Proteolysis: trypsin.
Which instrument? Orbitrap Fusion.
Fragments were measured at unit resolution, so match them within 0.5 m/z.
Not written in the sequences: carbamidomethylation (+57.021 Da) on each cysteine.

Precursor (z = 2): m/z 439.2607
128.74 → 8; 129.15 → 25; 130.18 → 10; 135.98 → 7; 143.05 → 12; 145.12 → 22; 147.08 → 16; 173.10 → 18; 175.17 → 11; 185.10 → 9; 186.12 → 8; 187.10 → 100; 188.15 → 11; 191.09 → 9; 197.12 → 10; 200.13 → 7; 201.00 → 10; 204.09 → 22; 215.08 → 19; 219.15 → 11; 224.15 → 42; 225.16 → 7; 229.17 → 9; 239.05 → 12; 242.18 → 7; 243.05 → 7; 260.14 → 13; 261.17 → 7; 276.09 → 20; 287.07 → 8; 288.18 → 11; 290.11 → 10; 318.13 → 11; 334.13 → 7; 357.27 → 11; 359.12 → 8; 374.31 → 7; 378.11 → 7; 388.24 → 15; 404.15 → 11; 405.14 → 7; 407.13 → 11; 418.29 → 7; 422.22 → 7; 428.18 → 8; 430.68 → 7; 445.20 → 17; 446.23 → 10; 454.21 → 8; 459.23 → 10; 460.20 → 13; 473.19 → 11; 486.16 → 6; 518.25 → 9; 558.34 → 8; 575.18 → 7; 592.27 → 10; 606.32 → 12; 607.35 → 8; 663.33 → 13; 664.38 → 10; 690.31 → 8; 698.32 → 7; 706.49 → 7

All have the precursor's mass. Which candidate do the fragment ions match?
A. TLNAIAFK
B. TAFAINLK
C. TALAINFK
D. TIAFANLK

D, TIAFANLK.

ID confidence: secure, 99%
Fragment annotation: 187.10 = a2, 215.08 = b2, 445.20 = y4, 147.08 = y1, 260.14 = y2, 663.33 = y6, 197.12 = b2-H2O, 592.27 = y5, 428.18 = y4-NH3, 374.31 = y3, 243.05 = y2-NH3, 242.18 = y2-H2O, 575.18 = y5-NH3, 486.16 = b5-H2O